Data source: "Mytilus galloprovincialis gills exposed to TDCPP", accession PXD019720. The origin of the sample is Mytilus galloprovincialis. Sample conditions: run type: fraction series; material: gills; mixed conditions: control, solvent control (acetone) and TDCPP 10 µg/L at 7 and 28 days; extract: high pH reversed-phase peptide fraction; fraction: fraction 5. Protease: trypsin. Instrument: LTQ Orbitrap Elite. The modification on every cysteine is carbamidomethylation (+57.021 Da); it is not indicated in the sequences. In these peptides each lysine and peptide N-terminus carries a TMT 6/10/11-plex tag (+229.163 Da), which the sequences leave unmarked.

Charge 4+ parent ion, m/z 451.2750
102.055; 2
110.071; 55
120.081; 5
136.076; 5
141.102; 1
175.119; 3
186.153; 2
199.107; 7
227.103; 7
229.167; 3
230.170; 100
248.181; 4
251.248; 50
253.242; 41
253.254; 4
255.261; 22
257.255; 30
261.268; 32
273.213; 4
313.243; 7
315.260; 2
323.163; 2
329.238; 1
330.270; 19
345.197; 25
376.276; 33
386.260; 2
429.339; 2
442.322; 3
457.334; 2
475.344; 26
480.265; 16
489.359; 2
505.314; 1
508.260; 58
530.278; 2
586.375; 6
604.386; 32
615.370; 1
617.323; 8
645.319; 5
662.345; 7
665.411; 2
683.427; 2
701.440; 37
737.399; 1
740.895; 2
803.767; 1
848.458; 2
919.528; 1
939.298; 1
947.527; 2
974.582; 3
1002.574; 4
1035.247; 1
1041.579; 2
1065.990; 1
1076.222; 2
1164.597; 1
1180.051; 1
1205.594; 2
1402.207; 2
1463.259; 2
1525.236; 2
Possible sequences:
  DYHKVPEVK, 0.99
Calculated monoisotopic mass: 1801.0707 Da; Precursor error: +0.1 ppm; Matched intensity: 61%; Backbone bonds with an ion: 8 of 8; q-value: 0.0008; Taxon: Mytilus galloprovincialis; Residues whose order the peaks leave open: none
Labelled peaks:
102.055; 2 = immonium E
110.071; 55 = immonium H
120.081; 5 = unknown
136.076; 5 = immonium Y
141.102; 1 = unknown
175.119; 3 = unknown
186.153; 2 = unknown
199.107; 7 = int PE-CO
227.103; 7 = int PE
229.167; 3 = unknown
230.170; 100 = whole tag
248.181; 4 = unknown
251.248; 50 = unknown
253.242; 41 = unknown
253.254; 4 = unknown
255.261; 22 = unknown
257.255; 30 = unknown
261.268; 32 = unknown
273.213; 4 = unknown
313.243; 7 = unknown
315.260; 2 = unknown
323.163; 2 = b3++
329.238; 1 = unknown
330.270; 19 = unknown
345.197; 25 = b1
376.276; 33 = y1
386.260; 2 = unknown
429.339; 2 = unknown
442.322; 3 = unknown
457.334; 2 = y2-H2O
475.344; 26 = y2
480.265; 16 = a2
489.359; 2 = unknown
505.314; 1 = unknown
508.260; 58 = b2
530.278; 2 = unknown
586.375; 6 = y3-H2O
604.386; 32 = y3
615.370; 1 = unknown
617.323; 8 = a3
645.319; 5 = b3
662.345; 7 = unknown
665.411; 2 = unknown
683.427; 2 = y4-H2O
701.440; 37 = y4
737.399; 1 = unknown
740.895; 2 = unknown
803.767; 1 = unknown
848.458; 2 = unknown
919.528; 1 = unknown
939.298; 1 = unknown
947.527; 2 = unknown
974.582; 3 = a4
1002.574; 4 = b4
1035.247; 1 = unknown
1041.579; 2 = unknown
1065.990; 1 = unknown
1076.222; 2 = unknown
1164.597; 1 = unknown
1180.051; 1 = unknown
1205.594; 2 = unknown
1402.207; 2 = unknown
1463.259; 2 = unknown
1525.236; 2 = unknown